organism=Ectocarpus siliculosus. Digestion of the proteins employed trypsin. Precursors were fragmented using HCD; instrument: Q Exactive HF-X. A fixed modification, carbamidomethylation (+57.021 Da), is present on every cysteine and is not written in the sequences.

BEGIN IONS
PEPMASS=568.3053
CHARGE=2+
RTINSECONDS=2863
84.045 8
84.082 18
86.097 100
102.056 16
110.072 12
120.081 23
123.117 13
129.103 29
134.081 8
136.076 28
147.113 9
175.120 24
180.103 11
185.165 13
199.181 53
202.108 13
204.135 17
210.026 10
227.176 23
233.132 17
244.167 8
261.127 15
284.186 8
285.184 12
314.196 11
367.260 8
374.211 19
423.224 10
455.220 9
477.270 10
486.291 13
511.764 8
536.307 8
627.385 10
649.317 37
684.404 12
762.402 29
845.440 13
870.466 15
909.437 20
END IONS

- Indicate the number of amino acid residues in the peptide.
  11 amino acid residues.

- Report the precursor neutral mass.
  (m/z − 1.00728) × 2 = 1134.596 Da.

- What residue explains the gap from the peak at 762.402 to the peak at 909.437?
  The distance between the peaks is 147.035, which fits the residue mass of methionine (M) with oxidation, 147.035.

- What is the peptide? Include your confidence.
  ILM(ox)IGDSSVGK
Match confidence: confident, 99%

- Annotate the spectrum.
  * 84.082 = immonium K-NH3
* 86.097 = immonium L/I
* 129.103 = y(1)-H2O
* 147.113 = y(1)
* 199.181 = a(2)
* 204.135 = y(2)
* 227.176 = b(2)
* 233.132 = int LM(ox)-CO
* 261.127 = int LM(ox)
* 374.211 = b(3)
* 423.224 = y(9)-CH4SO(2+)
* 455.220 = y(9)(2+)
* 477.270 = y(5)
* 511.764 = y(10)(2+)
* 536.307 = p-CH4SO(2+)
* 649.317 = y(7)
* 762.402 = y(8)
* 845.440 = y(9)-CH4SO
* 909.437 = y(9)